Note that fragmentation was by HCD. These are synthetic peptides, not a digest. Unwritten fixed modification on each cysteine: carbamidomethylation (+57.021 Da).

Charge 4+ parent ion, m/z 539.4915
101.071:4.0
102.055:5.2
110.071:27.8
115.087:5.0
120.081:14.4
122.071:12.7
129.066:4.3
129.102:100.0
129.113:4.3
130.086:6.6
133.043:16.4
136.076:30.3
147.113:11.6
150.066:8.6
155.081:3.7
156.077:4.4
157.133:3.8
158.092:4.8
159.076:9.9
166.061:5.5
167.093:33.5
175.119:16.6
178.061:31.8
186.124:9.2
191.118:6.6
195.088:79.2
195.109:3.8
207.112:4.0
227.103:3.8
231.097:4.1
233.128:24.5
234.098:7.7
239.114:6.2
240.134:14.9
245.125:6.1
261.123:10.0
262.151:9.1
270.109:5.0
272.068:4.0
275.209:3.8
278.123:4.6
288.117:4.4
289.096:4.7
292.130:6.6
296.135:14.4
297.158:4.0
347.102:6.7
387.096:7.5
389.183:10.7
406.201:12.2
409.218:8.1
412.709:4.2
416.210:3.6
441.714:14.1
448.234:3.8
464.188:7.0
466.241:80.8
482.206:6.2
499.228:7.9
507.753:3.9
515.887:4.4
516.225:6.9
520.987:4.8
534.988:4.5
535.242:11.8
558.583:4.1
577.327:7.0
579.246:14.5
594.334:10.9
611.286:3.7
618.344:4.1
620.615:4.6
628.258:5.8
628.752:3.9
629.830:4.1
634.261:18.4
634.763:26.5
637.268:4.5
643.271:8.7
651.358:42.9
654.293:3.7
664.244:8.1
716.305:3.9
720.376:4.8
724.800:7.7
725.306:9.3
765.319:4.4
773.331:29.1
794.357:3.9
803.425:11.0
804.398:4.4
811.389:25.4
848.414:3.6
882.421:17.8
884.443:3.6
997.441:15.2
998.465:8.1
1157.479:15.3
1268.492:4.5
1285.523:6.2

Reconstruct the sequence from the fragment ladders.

Charge 4+ and m/z 539.4915 put the neutral mass of the precursor at 2153.937 Da.

Reading from the C-terminal end, the y series starts at water plus a proton (19.018):
y1 175.119: +156.101 = R
y2 262.151: +87.032 = S
y3 409.218: +147.067 = F
y4 466.241: +57.023 = G
y5 594.334: +128.093 = K
y6 651.358: +57.024 = G
y7 811.389: +160.031 = C(+57.02)
y8 882.421: +71.032 = A
y9 997.441: +115.020 = D
y10 1157.479: +160.038 = C(+57.02)
y11 1285.523: +128.044 = Q
From the final y ion to the full peptide (MH+): 869.42 = residues left unassigned

b ions: N-terminus first, starting mass one proton (1.007):
b2 195.088: +194.081 = a gap that fits G + H (order open)
b3 296.135: +101.047 = T
b(n) 482.206: +186.071 = a gap that fits W, or A + D, or E + G (order open)
b(n) 998.465: +516.259 = residues left unassigned

b 482.206 plus y 1285.523 differs from the neutral mass plus two protons by 388.22 = residues left unassigned

So far the sequence reads <194.081>T<186.071><388.22>QCDACGKGFSR, with masses in place of the unread parts.

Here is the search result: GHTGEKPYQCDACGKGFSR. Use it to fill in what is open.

194.081 Da is GH, whose residues add up to 194.080.
186.071 Da is GE, whose residues add up to 186.064.
388.22 Da is KPY, whose residues add up to 388.211.
The peptide's calculated mass is 2153.937 Da.

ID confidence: 99%
Ions assigned: 101.071: immonium Q | 102.055: immonium E | 110.071: immonium H | 120.081: immonium F | 129.113: immonium R | 133.043: immonium C(cam) | 136.076: immonium Y | 158.092: y1-NH3 | 159.076: int TG | 167.093: a2 | 175.119: y1 | 186.124: int GK | 195.088: b2 | 233.128: int PY-CO | 239.114: int HT | 245.125: y2-NH3 | 261.123: int PY | 262.151: y2 | 270.109: int TGE-H2O | 278.123: b3-H2O | 288.117: int TGE | 289.096: int QC | 292.130: int YQ | 296.135: b3 | 347.102: int CDA | 389.183: int PYQ | 406.201: y7++ | 409.218: y3 | 416.210: int TGEK | 441.714: y8++ | 448.234: y4-H2O | 464.188: b5-H2O | 466.241: y4 | 482.206: b5 | 499.228: y9++ | 515.887: y13+++ | 516.225: y13+++ isotope | 534.988: precursor-H2O++++ | 535.242: precursor-NH3++++ | 558.583: y14+++ | 579.246: y10++ | 594.334: y5 | 620.615: y16+++ | 628.258: b11-H2O++ | 628.752: b11-NH3++ | 634.261: y11-H2O++ | 634.763: y11-NH3++ | 637.268: b11++ | 643.271: y11++ | 651.358: y6 | 654.293: y17+++ | 716.305: y12-NH3++ | 724.800: y12++ | 725.306: y12++ isotope | 773.331: y13++ | 794.357: y7-NH3 | 811.389: y7 | 882.421: y8 | 997.441: y9 | 998.465: b9 | 1157.479: y10 | 1268.492: y11-NH3 | 1285.523: y11